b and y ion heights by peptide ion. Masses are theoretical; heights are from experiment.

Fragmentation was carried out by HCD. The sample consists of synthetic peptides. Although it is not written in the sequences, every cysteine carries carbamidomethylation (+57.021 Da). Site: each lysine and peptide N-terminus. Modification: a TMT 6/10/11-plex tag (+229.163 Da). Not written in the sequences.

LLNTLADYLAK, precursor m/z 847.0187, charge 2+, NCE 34
376.276 (100%) y1
343.254 (88%) b1
838.487 (74%) y5
723.460 (57%) y4
970.577 (50%) b7
1350.783 (43%) y10
456.338 (38%) b2
909.524 (37%) y6
447.313 (31%) y2
784.513 (30%) b5
1237.699 (28%) y9
560.397 (26%) y3
855.550 (25%) b6
570.381 (23%) b3
671.429 (20%) b4
1123.656 (20%) y8
1133.640 (18%) b8
1246.724 (17%) b9
1022.608 (12%) y7

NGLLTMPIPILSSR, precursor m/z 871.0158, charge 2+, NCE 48
401.235 (100%) b2
514.319 (91%) b3
728.450 (58%) b5
344.213 (57%) b1
627.403 (57%) b4
175.119 (39%) y1
672.404 (25%) y6
859.491 (23%) b6
882.541 (16%) y8
462.267 (14%) y4
262.151 (13%) y2
349.183 (12%) y3
393.248 (6%) y7++
1013.581 (5%) y9
1069.628 (3%) b8
1114.629 (3%) y10
1227.713 (3%) y11
507.294 (2%) y9++
956.544 (2%) b7
1340.797 (2%) y12
1397.818 (2%) y13

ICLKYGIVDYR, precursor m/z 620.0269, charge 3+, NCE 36
338.182 (100%) y2
760.949 (77%) b9++
597.359 (10%) b6++
653.901 (10%) b7++
175.119 (9%) y1
343.254 (6%) b1
487.317 (6%) b4++
703.436 (6%) b8++
568.849 (4%) b5++
758.413 (4%) y10++
503.285 (3%) b2
616.369 (2%) b3
722.383 (2%) y6
842.481 (2%) b10++
885.446 (2%) y7